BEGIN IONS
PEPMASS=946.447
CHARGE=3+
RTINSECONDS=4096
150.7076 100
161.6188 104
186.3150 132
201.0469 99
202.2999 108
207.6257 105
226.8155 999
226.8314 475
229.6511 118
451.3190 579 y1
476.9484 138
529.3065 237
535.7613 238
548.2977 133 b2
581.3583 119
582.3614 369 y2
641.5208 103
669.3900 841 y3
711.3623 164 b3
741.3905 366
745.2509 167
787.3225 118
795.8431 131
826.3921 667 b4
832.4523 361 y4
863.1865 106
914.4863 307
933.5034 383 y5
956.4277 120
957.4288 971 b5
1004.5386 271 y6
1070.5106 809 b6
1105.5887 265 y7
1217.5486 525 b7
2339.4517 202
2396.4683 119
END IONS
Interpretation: [TMTpro]-NEYDMLM[Oxidation]SNDGAATATYSMK[TMTpro] (99%)
Modifications: a TMTpro tag on the N-terminus, oxidation on M7 and a TMTpro tag on K20; Observed mass: 2836.319 Da

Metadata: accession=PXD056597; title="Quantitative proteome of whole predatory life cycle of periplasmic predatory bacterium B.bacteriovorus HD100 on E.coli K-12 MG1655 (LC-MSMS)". The analysed material came from Bdellovibrio bacteriovorus HD100. Conditions of this sample: strain: HD100 and K-12 MG1655; material: cell pellet; genotype: wild type; medium: Ca/HEPES buffer. The digest was prepared with trypsin. MS used: Orbitrap Fusion Lumos.